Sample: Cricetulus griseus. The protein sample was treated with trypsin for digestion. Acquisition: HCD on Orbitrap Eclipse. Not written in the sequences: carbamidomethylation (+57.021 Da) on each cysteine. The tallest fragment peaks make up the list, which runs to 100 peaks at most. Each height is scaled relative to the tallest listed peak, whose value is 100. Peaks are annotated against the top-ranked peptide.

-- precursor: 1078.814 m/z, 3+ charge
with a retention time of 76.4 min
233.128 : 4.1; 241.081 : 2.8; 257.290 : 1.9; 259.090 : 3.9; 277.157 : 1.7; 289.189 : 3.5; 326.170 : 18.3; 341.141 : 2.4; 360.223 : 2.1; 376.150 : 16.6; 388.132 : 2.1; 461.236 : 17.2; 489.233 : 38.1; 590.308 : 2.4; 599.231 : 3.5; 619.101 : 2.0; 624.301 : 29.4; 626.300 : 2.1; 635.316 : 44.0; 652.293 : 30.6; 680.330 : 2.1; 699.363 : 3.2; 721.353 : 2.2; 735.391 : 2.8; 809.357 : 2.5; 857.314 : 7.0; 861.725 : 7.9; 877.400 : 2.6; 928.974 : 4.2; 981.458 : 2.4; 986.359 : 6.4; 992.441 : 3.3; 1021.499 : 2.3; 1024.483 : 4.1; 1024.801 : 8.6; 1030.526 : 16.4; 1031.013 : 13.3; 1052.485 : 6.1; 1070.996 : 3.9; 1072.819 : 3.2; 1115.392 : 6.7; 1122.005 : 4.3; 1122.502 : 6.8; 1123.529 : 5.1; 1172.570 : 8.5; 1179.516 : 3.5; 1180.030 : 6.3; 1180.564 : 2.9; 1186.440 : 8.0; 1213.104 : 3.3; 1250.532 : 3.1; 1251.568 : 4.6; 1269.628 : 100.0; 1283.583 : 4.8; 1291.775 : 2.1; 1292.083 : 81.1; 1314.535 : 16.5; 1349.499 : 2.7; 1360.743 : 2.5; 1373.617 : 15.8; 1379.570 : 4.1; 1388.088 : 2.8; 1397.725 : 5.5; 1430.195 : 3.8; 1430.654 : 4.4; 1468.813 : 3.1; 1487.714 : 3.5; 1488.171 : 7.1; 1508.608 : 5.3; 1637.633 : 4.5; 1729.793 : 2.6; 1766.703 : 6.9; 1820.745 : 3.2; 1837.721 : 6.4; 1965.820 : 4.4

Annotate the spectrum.
a2 at 233.128, int(EE-H2O) at 241.081, int(EE) at 259.090, y3 at 289.189, int(PDL) at 326.170, y4 at 360.223, b3 at 376.150, int(EEE) at 388.132, a4 at 461.236, b4 at 489.233, y6 at 590.308, int(PQDEE) at 599.231, a5 at 624.301, y12²⁺ at 635.316, b5 at 652.293, y13²⁺ at 699.363, b7 at 877.400, b8 at 992.441, parent-H2O³⁺ at 1072.819, y20²⁺ at 1122.005, y20²⁺ M+1 at 1122.502, y11 at 1172.570, y21²⁺ at 1179.516, b10 at 1250.532, y12 at 1269.628, y23-NH3²⁺ at 1283.583, y23²⁺ at 1292.083, b22-NH3²⁺ at 1314.535, y24²⁺ at 1373.617, b11 at 1379.570, y13 at 1397.725, b12 at 1508.608, b13 at 1637.633, b14 at 1766.703, b15 at 1837.721, b16 at 1965.820

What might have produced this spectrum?
YPDLYPQDEEEEEEAKPPEQVEETAAAK
Est. probability: 90%
Competing matches: PYDLYPQDEEEEEEAKPPEQVEETAAAK (prob. 5%)
These differ by one swap of neighbours.

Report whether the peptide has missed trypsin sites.
The peptide contains none.

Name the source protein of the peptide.
Mitochondrial intermembrane space import and assembly protein 40 (LOC113834404, A0A8C2MEM5), residues 101 to 128.

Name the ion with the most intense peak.
The peak at m/z 1269.628 is assigned to y12, which represents the last 12 residues (PPEQVEETAAAK), charge 1+.